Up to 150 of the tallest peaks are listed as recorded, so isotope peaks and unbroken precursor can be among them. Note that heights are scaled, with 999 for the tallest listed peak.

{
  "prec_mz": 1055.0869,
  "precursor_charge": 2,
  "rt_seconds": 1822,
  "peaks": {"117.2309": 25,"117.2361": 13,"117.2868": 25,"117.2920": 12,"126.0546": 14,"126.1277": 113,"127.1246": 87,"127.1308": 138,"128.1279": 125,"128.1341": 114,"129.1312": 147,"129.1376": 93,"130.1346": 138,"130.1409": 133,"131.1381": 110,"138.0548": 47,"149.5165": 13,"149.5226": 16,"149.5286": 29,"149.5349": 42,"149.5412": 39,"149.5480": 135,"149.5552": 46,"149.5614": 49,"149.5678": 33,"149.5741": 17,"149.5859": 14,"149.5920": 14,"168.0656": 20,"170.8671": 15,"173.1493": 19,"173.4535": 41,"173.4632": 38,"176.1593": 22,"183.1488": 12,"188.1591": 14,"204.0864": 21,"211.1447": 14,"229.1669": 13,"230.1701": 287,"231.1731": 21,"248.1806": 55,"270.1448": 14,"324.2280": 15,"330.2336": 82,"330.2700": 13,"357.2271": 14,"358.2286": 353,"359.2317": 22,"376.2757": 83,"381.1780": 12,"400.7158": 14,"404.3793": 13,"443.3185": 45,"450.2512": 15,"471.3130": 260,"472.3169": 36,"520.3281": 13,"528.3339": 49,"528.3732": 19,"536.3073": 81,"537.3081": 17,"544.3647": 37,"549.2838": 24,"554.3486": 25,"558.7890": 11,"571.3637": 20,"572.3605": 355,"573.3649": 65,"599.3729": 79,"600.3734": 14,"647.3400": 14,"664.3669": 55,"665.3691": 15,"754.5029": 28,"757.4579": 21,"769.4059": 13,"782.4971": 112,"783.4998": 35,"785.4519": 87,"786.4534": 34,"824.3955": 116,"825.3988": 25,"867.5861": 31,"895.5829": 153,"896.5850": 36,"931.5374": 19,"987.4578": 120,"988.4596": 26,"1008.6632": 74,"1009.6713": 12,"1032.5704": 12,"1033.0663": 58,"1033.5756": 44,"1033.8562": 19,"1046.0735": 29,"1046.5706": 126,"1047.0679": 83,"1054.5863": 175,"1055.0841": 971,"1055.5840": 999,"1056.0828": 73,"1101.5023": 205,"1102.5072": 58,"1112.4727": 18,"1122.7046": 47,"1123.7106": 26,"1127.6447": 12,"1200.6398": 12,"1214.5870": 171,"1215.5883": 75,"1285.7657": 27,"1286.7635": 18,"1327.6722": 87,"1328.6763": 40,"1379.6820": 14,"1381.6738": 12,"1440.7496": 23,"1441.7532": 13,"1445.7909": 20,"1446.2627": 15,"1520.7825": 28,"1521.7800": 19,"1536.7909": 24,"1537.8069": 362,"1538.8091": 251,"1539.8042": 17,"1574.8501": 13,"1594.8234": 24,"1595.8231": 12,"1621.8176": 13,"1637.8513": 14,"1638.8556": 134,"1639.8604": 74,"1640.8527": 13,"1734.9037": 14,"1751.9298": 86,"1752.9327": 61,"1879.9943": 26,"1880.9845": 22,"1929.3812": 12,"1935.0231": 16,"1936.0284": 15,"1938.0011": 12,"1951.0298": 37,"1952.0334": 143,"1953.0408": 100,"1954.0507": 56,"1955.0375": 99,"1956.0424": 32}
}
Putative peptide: [TMT6plex]-QITPLLLNYC[Carbamidomethyl]QC[Carbamidomethyl]K[TMT6plex]
Reliability: 0.99
Monoisotopic mass: 2108.1528 Da; Precursor error: +3.1 ppm; Explained intensity: 77%; Bond coverage: 12 of 12; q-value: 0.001; Taxon: Homo sapiens; Residues whose order the peaks leave open: none
Assigned peaks: tag reporter = 126.13 | tag reporter = 127.12 | tag reporter = 127.13 | tag reporter = 128.13 | tag reporter = 128.13 | tag reporter = 129.13 | tag reporter = 129.14 | tag reporter = 130.13 | tag reporter = 130.14 | tag reporter = 131.14 | internal PL-CO = 183.15 | internal PL = 211.14 | intact tag = 230.17 | intact tag iso1 = 231.17 | internal PLL = 324.23 | a1 = 330.23 | b1 = 358.23 | b1 iso1 = 359.23 | y1 = 376.28 | a2 = 443.32 | b2 = 471.31 | b2 iso1 = 472.32 | y2 = 536.31 | y2 iso1 = 537.31 | a3 = 544.36 | b3-H2O = 554.35 | b3 = 572.36 | b3 iso1 = 573.36 | y3-NH3 = 647.34 | y3 = 664.37 | y3 iso1 = 665.37 | a5 = 754.50 | y10^2+ = 769.41 | b5 = 782.50 | b5 iso1 = 783.50 | y4 = 824.40 | y4 iso1 = 825.40 | a6 = 867.59 | b6 = 895.58 | b6 iso1 = 896.59 | y5 = 987.46 | y5 iso1 = 988.46 | b7 = 1008.66 | b7 iso1 = 1009.67 | precursor-H2O^2+ = 1046.07 | precursor-NH3^2+ = 1046.57 | precursor-NH3^2+ iso1 = 1047.07 | precursor^2+ = 1055.08 | precursor^2+ iso1 = 1055.58 | precursor^2+ iso2 = 1056.08 | y6 = 1101.50 | y6 iso1 = 1102.51 | b8 = 1122.70 | b8 iso1 = 1123.71 | y7 = 1214.59 | y7 iso1 = 1215.59 | b9 = 1285.77 | b9 iso1 = 1286.76 | y8 = 1327.67 | y8 iso1 = 1328.68 | y9 = 1440.75 | y9 iso1 = 1441.75 | b10 = 1445.79 | y10-NH3 = 1520.78 | y10-NH3 iso1 = 1521.78 | y10 = 1537.81 | y10 iso1 = 1538.81 | y10 iso2 = 1539.80 | y11-NH3 = 1621.82 | y11 = 1638.86 | y11 iso1 = 1639.86 | y11 iso2 = 1640.85 | y12-NH3 = 1734.90 | y12 = 1751.93 | y12 iso1 = 1752.93

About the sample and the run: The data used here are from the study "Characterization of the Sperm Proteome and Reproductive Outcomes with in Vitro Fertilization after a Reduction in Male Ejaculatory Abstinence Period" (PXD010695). The specimen is from Homo sapiens. Sample details: material: sperm from semen; clinical group: normal. The enzyme used for digestion was trypsin. Mass spectrometer Orbitrap Fusion, fragmentation HCD.